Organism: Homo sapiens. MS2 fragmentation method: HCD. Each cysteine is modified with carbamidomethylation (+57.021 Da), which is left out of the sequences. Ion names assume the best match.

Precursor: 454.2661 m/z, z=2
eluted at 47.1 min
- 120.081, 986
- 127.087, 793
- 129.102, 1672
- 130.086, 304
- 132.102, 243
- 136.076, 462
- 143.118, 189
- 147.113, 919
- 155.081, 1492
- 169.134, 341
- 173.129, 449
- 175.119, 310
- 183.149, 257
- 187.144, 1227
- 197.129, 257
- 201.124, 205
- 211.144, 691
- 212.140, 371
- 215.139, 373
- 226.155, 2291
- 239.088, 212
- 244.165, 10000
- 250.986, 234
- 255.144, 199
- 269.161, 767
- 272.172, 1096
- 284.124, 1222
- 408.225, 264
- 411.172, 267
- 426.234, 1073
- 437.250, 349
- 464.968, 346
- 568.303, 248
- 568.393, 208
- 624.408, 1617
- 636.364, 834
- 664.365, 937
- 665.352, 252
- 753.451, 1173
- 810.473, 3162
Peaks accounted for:
ion	m/z
y1	147.11
y2	244.17
y6	624.41
y7	753.45
y8	810.47
b2	155.08
b3	284.12
b7	664.37
y1-H2O	129.10
y1-NH3	130.09
y2-H2O	226.16
a2	127.09
int LP-CO	183.15
int LP	211.14
Peptide matches:
* PGEGLPLPK: 0.99
Backbone bonds with an ion: 5 of 8 | Protein's organism: Homo sapiens | Precursor neutral mass: 906.518 Da